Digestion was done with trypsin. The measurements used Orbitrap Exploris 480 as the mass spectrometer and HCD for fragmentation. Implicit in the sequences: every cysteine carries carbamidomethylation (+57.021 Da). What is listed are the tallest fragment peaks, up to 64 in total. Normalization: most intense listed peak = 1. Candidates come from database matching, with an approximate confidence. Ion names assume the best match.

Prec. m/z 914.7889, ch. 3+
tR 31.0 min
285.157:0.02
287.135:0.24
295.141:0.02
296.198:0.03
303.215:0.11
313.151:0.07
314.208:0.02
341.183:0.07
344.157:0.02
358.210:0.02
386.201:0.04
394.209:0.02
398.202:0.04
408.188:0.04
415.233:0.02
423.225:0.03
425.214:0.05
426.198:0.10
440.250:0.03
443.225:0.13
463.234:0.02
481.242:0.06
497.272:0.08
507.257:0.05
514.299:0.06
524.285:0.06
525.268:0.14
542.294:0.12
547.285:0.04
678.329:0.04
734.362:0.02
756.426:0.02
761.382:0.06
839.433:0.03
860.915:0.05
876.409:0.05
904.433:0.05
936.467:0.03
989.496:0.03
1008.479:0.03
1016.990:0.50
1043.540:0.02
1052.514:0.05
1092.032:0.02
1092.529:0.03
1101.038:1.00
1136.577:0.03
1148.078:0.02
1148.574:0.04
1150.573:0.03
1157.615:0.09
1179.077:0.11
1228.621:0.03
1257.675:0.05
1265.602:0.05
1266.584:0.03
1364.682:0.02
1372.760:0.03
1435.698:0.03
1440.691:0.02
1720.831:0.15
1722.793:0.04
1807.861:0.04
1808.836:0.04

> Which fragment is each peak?
303.215 y2 +KR | 547.285 y4 +ED | 761.382 y6 +VD | 876.409 y7 +D | 989.496 y8 +L | 1136.577 y9 +F | 1265.602 y10 +E | 1364.682 y11 +V | 1435.698 y12 +A | 1720.831 y15 +PGM | 860.915 y15(2+) | 1807.861 y16 +S | 904.433 y16(2+) | 1016.990 y18(2+) +PQ | 1052.514 y19(2+) +A | 1101.038 y20(2+) +P | 1150.573 y21(2+) +V | 1179.077 y22(2+) +G | 1228.621 y23(2+) +V | 287.135 b3 +TNA | 386.201 b4 +V | 443.225 b5 +G | 542.294 b6 +V | 1008.479 y18-NH3(2+) | 1092.032 y20-H2O(2+) | 1092.529 y20-NH3(2+) | 425.214 b5-H2O | 426.198 b5-NH3 | 524.285 b6-H2O | 525.268 b6-NH3 | 358.210 a4 | 415.233 a5 | 514.299 a6 | 285.157 int NAV | 295.141 int PQS-H2O | 313.151 int PQS | 394.209 int PAPQ | 481.242 int PAPQS

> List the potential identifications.
1. TNAVGVPAPQSPGMAVEFLDVDEDKR [99%]